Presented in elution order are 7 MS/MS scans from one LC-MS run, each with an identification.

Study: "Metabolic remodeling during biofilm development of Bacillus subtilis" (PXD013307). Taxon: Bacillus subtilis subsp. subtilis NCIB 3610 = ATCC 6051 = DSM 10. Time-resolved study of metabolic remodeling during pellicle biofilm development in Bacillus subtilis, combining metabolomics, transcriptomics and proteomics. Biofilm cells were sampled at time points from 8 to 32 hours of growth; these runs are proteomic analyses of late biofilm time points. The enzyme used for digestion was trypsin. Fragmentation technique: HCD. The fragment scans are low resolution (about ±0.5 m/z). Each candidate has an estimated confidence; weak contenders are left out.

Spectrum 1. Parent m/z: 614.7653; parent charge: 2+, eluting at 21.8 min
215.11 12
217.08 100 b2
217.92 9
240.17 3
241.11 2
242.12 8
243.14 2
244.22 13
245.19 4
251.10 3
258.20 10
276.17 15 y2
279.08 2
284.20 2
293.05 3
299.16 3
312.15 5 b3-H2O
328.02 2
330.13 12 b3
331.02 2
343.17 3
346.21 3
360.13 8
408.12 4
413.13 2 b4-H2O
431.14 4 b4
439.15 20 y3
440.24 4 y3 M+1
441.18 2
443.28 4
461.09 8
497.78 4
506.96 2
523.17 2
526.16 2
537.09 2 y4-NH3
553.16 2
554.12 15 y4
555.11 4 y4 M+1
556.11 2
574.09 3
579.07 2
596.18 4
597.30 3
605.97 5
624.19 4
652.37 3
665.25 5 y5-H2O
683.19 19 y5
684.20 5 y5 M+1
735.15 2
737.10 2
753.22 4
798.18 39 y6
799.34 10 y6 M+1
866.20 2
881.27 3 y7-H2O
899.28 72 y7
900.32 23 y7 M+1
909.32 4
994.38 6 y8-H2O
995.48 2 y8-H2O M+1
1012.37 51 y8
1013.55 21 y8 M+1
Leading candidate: SELTDEDYEK
Probability correct: 99%
Alternative assignments: n/a
Mods: none; Chemical formula: C51H77N11O24

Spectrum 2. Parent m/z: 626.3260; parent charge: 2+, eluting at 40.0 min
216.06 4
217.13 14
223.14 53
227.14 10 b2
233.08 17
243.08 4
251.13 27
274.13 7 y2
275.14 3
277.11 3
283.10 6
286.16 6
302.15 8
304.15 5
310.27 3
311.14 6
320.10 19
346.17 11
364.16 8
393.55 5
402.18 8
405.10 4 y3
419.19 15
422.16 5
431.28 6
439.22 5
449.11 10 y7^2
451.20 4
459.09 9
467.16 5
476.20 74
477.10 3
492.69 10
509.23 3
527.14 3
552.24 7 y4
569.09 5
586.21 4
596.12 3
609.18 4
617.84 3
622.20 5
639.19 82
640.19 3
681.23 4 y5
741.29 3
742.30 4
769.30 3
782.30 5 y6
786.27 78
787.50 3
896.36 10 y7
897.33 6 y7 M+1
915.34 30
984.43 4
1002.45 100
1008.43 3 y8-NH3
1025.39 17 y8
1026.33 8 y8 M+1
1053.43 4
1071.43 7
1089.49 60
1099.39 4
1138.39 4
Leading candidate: ILENTEFMVR
Probability correct: 90%
Alternative assignments: n/a
Mods: none; Chemical formula: C55H90N14O17S

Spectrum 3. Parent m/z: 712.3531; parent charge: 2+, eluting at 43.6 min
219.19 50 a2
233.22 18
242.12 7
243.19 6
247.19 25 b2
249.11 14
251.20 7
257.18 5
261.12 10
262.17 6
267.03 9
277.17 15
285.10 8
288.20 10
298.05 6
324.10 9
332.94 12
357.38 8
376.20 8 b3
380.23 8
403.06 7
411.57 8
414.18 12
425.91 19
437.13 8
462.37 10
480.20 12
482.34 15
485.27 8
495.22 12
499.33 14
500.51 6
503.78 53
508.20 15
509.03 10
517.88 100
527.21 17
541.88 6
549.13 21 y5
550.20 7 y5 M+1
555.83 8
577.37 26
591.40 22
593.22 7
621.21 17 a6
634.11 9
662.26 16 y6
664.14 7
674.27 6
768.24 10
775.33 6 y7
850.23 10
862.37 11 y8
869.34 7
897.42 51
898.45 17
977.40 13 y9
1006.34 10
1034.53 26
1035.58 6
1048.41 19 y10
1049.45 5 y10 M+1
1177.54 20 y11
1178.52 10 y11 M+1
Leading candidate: VFEADSLLSEADK
Probability correct: 99%
Alternative assignments: n/a
Mods: none; Chemical formula: C62H98N14O24

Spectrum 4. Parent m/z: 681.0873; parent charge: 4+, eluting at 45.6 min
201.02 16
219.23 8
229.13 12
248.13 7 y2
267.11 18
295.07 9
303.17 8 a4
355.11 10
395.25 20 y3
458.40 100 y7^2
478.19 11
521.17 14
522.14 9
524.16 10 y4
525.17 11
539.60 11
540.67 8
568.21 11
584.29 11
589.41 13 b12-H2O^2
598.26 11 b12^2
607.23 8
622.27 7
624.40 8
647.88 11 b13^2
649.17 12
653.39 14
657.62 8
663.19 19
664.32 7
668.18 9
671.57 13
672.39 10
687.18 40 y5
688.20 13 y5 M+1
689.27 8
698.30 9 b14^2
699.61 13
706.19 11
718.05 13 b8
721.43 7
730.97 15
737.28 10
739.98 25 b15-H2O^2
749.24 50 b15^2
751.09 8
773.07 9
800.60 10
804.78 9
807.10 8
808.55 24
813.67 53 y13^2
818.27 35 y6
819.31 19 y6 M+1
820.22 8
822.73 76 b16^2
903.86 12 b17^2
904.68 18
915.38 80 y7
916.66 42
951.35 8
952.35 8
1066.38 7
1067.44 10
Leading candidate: GSADSKGDKLHVVTTFYPMYEFTK
Probability correct: 99%
Alternative assignments: n/a
Mods: none; Chemical formula: C124H185N29O38S

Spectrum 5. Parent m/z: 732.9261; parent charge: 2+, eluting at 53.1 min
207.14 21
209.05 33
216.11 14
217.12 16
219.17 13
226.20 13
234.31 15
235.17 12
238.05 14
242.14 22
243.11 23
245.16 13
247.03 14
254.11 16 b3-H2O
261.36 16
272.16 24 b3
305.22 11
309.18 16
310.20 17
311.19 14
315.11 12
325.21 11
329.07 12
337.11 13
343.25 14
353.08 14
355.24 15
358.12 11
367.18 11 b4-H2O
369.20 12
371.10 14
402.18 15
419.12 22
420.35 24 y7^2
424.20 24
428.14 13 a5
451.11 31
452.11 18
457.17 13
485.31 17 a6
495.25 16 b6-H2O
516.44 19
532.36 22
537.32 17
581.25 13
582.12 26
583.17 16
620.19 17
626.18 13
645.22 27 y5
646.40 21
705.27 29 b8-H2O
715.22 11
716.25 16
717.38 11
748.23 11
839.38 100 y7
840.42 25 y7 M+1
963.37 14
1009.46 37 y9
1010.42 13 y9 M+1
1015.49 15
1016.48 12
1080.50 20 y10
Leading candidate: LASLAGLPPELLDR
Probability correct: 90%
Alternative assignments: n/a
Mods: none; Chemical formula: C66H113N17O20

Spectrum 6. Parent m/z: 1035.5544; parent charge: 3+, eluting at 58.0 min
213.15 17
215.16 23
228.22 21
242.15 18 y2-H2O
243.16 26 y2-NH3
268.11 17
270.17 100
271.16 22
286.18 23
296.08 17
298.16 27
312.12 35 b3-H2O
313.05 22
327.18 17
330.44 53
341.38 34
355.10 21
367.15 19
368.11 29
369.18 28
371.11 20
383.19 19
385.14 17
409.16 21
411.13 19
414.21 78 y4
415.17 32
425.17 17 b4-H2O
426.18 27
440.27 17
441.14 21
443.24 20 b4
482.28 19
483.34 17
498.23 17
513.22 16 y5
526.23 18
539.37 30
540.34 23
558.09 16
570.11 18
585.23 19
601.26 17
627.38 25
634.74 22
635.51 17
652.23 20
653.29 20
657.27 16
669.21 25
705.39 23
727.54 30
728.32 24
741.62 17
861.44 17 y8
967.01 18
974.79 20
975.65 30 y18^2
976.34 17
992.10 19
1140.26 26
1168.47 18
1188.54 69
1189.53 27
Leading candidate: LSEIEGVVINTPQMNSAPHIINFSVPGIK
Probability correct: 90%
Alternative assignments: n/a
Mods: none; Chemical formula: C139H226N36O42S

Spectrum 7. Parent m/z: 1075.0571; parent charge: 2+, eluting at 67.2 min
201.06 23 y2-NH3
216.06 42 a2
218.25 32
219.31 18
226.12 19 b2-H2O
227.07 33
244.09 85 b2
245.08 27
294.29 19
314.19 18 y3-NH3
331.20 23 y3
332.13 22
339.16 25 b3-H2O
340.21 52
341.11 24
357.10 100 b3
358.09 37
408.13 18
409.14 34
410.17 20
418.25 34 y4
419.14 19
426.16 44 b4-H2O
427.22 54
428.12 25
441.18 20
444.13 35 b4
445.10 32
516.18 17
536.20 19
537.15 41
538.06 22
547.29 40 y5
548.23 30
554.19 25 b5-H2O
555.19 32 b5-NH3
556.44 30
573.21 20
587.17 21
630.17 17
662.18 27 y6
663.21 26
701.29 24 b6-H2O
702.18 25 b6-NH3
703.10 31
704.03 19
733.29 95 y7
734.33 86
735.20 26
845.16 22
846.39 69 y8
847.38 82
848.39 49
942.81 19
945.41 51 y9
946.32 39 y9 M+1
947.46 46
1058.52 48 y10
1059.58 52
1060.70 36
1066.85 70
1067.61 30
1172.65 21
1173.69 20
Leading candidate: QDLSQFGDSLLVIADESLAK
Probability correct: 99%
Alternative assignments: n/a
Mods: none; Chemical formula: C94H153N23O34